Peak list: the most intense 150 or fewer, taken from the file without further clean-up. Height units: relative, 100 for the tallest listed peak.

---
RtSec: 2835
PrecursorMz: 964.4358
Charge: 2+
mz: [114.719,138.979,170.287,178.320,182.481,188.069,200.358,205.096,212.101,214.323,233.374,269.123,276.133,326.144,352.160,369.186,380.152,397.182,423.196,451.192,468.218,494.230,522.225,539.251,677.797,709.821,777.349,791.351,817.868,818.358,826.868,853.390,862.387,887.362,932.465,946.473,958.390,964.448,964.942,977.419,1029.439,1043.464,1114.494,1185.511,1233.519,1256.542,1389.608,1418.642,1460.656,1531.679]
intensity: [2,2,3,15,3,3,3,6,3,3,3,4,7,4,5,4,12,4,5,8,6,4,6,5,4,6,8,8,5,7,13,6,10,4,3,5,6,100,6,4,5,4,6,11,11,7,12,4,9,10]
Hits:
1. GPNGAAAGVGAQHSQDYAAW (confident)
Mods: none; Chemical formula: C83H118N26O28; Mass error: -2.0 ppm; Matched intensity: 44%; Bond coverage: 10 of 19; Neutral mass: 1926.857 Da
Matched peaks:
mz,ion
826.868,b18++
380.152,b5-NH3+
1389.608,y13+
1233.519,y11+
862.387,b19++
1531.679,y15+
1460.656,y14+
451.192,b6-NH3+
791.351,b17++
818.358,b18-NH3++
276.133,y2+
522.225,b7-NH3+
853.390,b19-H2O++
468.218,b6+
205.096,y1+
709.821,b16++
817.868,b18-H2O++
539.251,b7+
369.186,a5+
397.182,b5+
1418.642,b16+
269.123,b3+
326.144,b4+
212.101,internal-PN

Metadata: Organisms in this study: Yarrowia lipolytica and Rhodotorula toruloides. The sample was digested using trypsin. Fragmentation technique: HCD.